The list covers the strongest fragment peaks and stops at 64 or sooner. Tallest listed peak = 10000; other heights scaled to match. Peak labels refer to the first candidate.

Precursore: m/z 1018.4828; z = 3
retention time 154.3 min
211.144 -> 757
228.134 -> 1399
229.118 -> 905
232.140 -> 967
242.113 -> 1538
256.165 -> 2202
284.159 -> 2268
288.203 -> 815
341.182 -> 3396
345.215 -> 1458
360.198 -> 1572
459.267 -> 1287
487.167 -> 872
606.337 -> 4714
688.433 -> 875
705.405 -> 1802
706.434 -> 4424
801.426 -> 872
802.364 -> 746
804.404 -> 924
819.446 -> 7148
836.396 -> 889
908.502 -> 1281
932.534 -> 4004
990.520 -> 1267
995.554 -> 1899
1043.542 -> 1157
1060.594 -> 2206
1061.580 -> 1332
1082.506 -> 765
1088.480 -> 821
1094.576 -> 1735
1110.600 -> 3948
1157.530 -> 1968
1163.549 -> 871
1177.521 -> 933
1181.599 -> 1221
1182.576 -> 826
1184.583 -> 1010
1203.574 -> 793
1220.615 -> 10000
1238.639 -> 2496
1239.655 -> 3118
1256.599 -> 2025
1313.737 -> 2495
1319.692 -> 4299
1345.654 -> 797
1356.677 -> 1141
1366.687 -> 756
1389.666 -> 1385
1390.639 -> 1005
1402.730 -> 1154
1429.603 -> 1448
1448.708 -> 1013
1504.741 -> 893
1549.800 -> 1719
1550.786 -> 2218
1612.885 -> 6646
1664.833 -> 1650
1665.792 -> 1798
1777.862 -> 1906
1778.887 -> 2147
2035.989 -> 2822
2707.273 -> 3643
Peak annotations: y2 +GR (232.140) | y3 +Q (360.198) | y4 +V (459.267) | y5 +F (606.337) | y6 +V (705.405) | y7 +N (819.446) | y8 +L (932.534) | y9 +Q (1060.594) | y10 +C[+57.0215] (1220.615) | y11 +V (1319.692) | y12 +E (1448.708) | y13 +T (1549.800) | y14 +D (1664.833) | y15 +I (1777.862) | b3 +[+42.0106]-AGI (284.159) | b4 +G (341.182) | b11 (1177.521) | b13 +VI (1389.666) | y10-NH3 (1203.574) | y20-NH3(2+) (1182.576) | a3 (256.165) | internal LN (228.134) | internal ID (229.118)
ID: [+42.0106]-AGIGM[+15.9949]ANETHHVIDTEVC[+57.0215]QLNVFVQGR [90%]
PTMs: acetylation on the N-terminus, oxidation on M5 and carbamidomethylation on C18
Elemental formula: C129H205N39O43S2
Precursor mass error: -7.5 ppm
Bond coverage: 17 of 26
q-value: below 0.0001
Protein match: Ndr family, putative (A0A3Q0KBB7)
Position in protein: 2-28
Order not fixed by the main ion series: A1-I3, M5-H11, G26-R27

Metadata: Sample origin: Schistosoma mansoni. Experimental condition: material: male head; time: adult, 45 days after mouse infection; sex: male. Digestion enzyme: trypsin.